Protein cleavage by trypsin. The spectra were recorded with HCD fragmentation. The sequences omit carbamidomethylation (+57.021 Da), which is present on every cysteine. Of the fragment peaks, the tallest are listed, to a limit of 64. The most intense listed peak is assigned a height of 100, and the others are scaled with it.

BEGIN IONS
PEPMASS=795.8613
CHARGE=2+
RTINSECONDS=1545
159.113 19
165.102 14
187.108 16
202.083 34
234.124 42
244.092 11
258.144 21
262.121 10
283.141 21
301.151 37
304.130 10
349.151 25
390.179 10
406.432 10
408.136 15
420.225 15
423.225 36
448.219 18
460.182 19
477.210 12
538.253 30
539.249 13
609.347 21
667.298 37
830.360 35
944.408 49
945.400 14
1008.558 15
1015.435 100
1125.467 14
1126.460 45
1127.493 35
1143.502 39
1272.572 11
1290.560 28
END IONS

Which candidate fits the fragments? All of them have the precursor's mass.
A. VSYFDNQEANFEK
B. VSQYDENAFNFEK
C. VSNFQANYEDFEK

The answer is C. Count of matched b and y ions: 2 for A, 2 for B and 11 for C.

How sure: 0.99
Labelled peaks:
- a2, 159.11
- b2, 187.11
- int(SN), 202.08
- int(NF-CO), 234.12
- y2-H2O, 258.14
- int(NF), 262.12
- b3-H2O, 283.14
- b3, 301.15
- int(SNF), 349.15
- int(NFQ), 390.18
- a4, 420.23
- y3, 423.23
- b4, 448.22
- int(SNFQ), 477.21
- y4, 538.25
- y5, 667.30
- y6, 830.36
- y7, 944.41
- y8, 1015.44
- y9-H2O, 1125.47
- y9-NH3, 1126.46
- y9, 1143.50
- y10-H2O, 1272.57
- y10, 1290.56